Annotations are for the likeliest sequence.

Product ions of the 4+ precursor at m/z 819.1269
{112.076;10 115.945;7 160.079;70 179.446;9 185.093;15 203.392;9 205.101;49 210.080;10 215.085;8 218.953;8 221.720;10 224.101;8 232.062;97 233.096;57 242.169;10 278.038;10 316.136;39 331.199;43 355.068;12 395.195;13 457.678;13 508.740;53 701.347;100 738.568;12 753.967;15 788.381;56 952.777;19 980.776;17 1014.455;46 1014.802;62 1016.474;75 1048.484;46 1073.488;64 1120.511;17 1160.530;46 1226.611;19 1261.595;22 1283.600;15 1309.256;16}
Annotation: 331.199 [y3 +PSK], 701.347 [y7], 788.381 [y8 +S], 1016.474 [y10 +PM], 508.740 [y10²⁺], 1073.488 [y11 +G], 1160.530 [y12 +S], 1283.600 [y25²⁺], 980.776 [y29³⁺], 1014.455 [y30³⁺ +T], 233.096 [b2 +MT], 215.085 [b2-H2O], 316.136 [b3-H2O], 1048.484 [b20-H2O²⁺], 1120.511 [b22-H2O²⁺], 205.101 [a2], 185.093 [SP internal]
Assignment: MTTSADTDVDTSKDKTESVTSGPMSPEGSPSK 90%
Calculated monoisotopic mass: 3272.4548 Da
Error: +7.2 ppm
Protein's organism: Homo sapiens
Order taken from the database: M1-T2, S4-T7, D8-T20, P23-M24, P26-S29, P30-K32

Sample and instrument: Derived from Homo sapiens. The method of fragmentation was HCD.